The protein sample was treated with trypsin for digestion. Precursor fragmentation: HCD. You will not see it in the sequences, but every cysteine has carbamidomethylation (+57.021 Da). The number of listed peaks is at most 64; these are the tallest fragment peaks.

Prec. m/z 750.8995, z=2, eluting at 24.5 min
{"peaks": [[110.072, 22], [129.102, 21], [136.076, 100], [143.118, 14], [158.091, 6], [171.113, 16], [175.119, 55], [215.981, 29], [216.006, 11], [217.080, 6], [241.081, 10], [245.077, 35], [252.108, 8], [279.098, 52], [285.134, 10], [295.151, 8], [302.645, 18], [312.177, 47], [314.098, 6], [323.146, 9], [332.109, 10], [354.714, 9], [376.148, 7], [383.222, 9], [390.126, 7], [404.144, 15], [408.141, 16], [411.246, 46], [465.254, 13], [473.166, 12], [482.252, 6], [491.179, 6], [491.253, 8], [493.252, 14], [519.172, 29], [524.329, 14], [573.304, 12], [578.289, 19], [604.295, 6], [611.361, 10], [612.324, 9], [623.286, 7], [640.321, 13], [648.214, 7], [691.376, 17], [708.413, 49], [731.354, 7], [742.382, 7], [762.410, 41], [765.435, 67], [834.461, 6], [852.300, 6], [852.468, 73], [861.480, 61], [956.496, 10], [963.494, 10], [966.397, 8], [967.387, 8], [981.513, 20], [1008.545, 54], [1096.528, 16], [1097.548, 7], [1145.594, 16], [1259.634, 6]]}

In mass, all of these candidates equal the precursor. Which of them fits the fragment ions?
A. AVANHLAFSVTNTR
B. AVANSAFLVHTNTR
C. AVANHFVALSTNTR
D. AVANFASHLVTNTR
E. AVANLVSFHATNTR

Candidate C. For the b and y ions, the match counts are 8 for A, 6 for B, 13 for C, 6 for D and 6 for E.

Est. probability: 0.99
Ions assigned:
- y1, 175.12
- y4, 491.25
- y5, 578.29
- y6, 691.38
- y7, 762.41
- y8, 861.48
- y9, 1008.55
- y10, 1145.59
- y10^2+, 573.30
- y11, 1259.63
- b2, 171.11
- b5, 493.25
- b6, 640.32
- y1-NH3, 158.09
- b6-NH3, 623.29
- a2, 143.12
- a5, 465.25
- a6, 612.32
- precursor-NH3^2+, 742.38
- ANH internal, 323.15
- imm(H), 110.07